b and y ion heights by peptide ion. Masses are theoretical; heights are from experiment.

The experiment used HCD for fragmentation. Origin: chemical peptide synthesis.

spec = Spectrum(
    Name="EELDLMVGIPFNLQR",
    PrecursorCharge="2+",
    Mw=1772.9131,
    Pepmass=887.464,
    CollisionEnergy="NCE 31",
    data=[(175.119, 5, "y1"), (259.092, 12, "b2"), (303.178, 3, "y2"), (372.177, 4, "b3"), (416.262, 2, "y3"), (444.259, 1, "y7^2+"), (487.203, 13, "b4"), (530.305, 2, "y4"), (600.288, 9, "b5"), (677.373, 2, "y5"), (731.328, 7, "b6"), (774.426, 100, "y6"), (830.396, 2, "b7"), (887.510, 15, "y7"), (944.531, 84, "y8"), (1000.502, 1, "b9"), (1043.600, 46, "y9"), (1174.640, 31, "y10"), (1287.724, 8, "y11"), (1402.751, 6, "y12"), (1515.835, 2, "y13")]
)

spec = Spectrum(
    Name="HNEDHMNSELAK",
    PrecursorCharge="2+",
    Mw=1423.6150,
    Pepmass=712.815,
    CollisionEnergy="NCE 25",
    data=[(147.113, 20, "y1"), (218.150, 14, "y2"), (252.109, 46, "b2"), (496.179, 50, "b4"), (547.701, 45, "b9^2+"), (604.243, 50, "b10^2+"), (639.762, 60, "b11^2+"), (644.285, 100, "y11^2+"), (929.451, 53, "y8"), (1044.478, 14, "y9"), (1173.521, 45, "y10"), (1207.480, 18, "b10")]
)

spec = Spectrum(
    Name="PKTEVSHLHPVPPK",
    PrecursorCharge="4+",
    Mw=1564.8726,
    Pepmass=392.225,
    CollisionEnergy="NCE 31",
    data=[(147.113, 13, "y1"), (171.113, 3, "y3^2+"), (226.155, 17, "b2"), (244.166, 34, "y2"), (269.173, 13, "y5^2+"), (308.852, 1, "y8^3+"), (327.203, 1, "b3"), (337.863, 1, "y9^3+"), (341.218, 100, "y3"), (343.854, 4, "b9^3+"), (376.205, 4, "b10^3+"), (390.206, 6, "b7^2+"), (409.228, 2, "b11^3+"), (440.287, 3, "y4"), (441.579, 1, "b12^3+"), (446.748, 3, "b8^2+"), (447.582, 3, "y12^3+"), (456.245, 4, "b4"), (462.774, 3, "y8^2+"), (490.281, 3, "y13^3+"), (506.290, 8, "y9^2+"), (515.277, 28, "b9^2+"), (537.340, 5, "y5"), (555.314, 2, "b5"), (555.825, 5, "y10^2+"), (563.804, 3, "b10^2+"), (613.338, 7, "b11^2+"), (642.346, 2, "b6"), (674.398, 2, "y6"), (779.405, 3, "b7"), (892.489, 8, "b8"), (1029.548, 1, "b9")]
)

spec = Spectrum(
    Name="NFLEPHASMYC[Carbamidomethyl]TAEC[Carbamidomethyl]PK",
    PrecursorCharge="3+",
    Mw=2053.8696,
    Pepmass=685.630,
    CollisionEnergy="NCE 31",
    data=[(147.113, 7, "y1"), (244.166, 31, "y2"), (262.119, 27, "b2"), (375.203, 14, "b3"), (404.196, 21, "y3"), (433.181, 4, "y7^2+"), (533.239, 16, "y4"), (604.276, 22, "y5"), (705.324, 39, "y6"), (727.797, 34, "y12^2+"), (776.323, 100, "y13^2+"), (840.844, 4, "y14^2+"), (865.354, 37, "y7"), (897.386, 31, "y15^2+"), (1028.418, 18, "y8"), (1159.458, 4, "y9"), (1246.490, 25, "y10"), (1317.527, 29, "y11")]
)

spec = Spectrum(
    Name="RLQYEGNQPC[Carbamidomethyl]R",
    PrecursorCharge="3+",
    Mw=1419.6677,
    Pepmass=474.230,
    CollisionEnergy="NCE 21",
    data=[(175.119, 6, "y1"), (199.629, 2, "b3^2+"), (216.605, 16, "y3^2+"), (270.192, 6, "b2"), (280.634, 2, "y4^2+"), (281.161, 1, "b4^2+"), (335.150, 5, "y2"), (337.656, 3, "y5^2+"), (345.682, 6, "b5^2+"), (366.166, 2, "y6^2+"), (374.193, 3, "b6^2+"), (398.251, 40, "b3"), (431.214, 13, "b7^2+"), (432.202, 100, "y3"), (495.244, 24, "b8^2+"), (512.219, 1, "y8^2+"), (543.770, 1, "b9^2+"), (560.261, 14, "y4"), (561.314, 23, "b4"), (674.304, 5, "y5"), (690.357, 25, "b5"), (731.325, 13, "y6"), (747.378, 15, "b6"), (860.368, 2, "y7"), (861.421, 13, "b7"), (989.480, 5, "b8"), (1023.431, 1, "y8")]
)

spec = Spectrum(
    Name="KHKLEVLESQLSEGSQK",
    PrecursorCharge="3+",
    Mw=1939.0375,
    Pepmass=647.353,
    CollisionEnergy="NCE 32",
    data=[(147.113, 17, "y1"), (266.161, 17, "b2"), (275.171, 4, "y2"), (362.203, 6, "y3"), (368.229, 14, "b6^2+"), (374.695, 4, "y7^2+"), (419.225, 28, "y4"), (424.771, 24, "b7^2+"), (489.293, 20, "b8^2+"), (507.340, 3, "b4"), (532.809, 17, "b9^2+"), (548.267, 25, "y5"), (596.838, 27, "b10^2+"), (635.299, 100, "y6"), (653.380, 9, "b11^2+"), (735.451, 19, "b6"), (748.384, 70, "y7"), (837.949, 4, "y15^2+"), (876.442, 19, "y8"), (897.473, 6, "b16^2+"), (906.479, 9, "y16^2+"), (963.474, 47, "y9"), (977.578, 14, "b8"), (1064.610, 7, "b9"), (1092.517, 15, "y10"), (1192.668, 6, "b10"), (1205.601, 5, "y11")]
)

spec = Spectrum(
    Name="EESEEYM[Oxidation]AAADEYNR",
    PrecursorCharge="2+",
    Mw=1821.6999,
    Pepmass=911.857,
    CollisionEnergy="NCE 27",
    data=[(175.119, 7, "y1"), (259.092, 19, "b2"), (289.162, 13, "y2"), (346.124, 27, "b3"), (452.225, 20, "y3"), (475.167, 10, "b4"), (528.724, 2, "y9^2+"), (581.268, 30, "y4"), (604.210, 12, "b5"), (610.256, 8, "y10^2+"), (674.777, 2, "y11^2+"), (696.295, 46, "y5"), (739.299, 4, "y12^2+"), (767.332, 83, "y6"), (782.815, 8, "y13^2+"), (838.369, 84, "y7"), (909.406, 100, "y8"), (914.308, 7, "b7"), (985.346, 8, "b8"), (1056.442, 71, "y9"), (1127.420, 3, "b10"), (1219.505, 57, "y10"), (1242.447, 1, "b11"), (1348.547, 27, "y11"), (1371.489, 1, "b12"), (1477.590, 8, "y12"), (1564.622, 10, "y13")]
)

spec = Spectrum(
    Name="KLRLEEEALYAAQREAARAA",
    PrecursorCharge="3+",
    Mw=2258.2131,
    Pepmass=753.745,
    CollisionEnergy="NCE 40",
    data=[(161.092, 24, "y2"), (242.186, 12, "b2"), (317.193, 20, "y3"), (320.711, 3, "b5^2+"), (372.709, 8, "y7^2+"), (385.232, 11, "b6^2+"), (388.230, 29, "y4"), (398.287, 42, "b3"), (436.738, 13, "y8^2+"), (449.753, 45, "b7^2+"), (459.267, 69, "y5"), (472.257, 17, "y9^2+"), (485.272, 100, "b8^2+"), (507.776, 13, "y10^2+"), (511.371, 6, "b4"), (541.814, 38, "b9^2+"), (588.310, 55, "y6"), (589.307, 23, "y11^2+"), (623.346, 15, "b10^2+"), (640.414, 27, "b5"), (645.849, 18, "y12^2+"), (658.864, 9, "b11^2+"), (681.368, 43, "y13^2+"), (744.411, 5, "y7"), (745.889, 27, "y14^2+"), (769.457, 31, "b6"), (810.410, 36, "y15^2+"), (836.462, 8, "b14^2+"), (872.470, 6, "y8"), (874.932, 32, "y16^2+"), (898.499, 54, "b7"), (900.984, 8, "b15^2+"), (931.474, 47, "y17^2+"), (936.502, 12, "b16^2+"), (943.507, 4, "y9"), (969.536, 73, "b8"), (972.021, 16, "b17^2+"), (1014.544, 6, "y10"), (1082.620, 43, "b9"), (1245.684, 7, "b10")]
)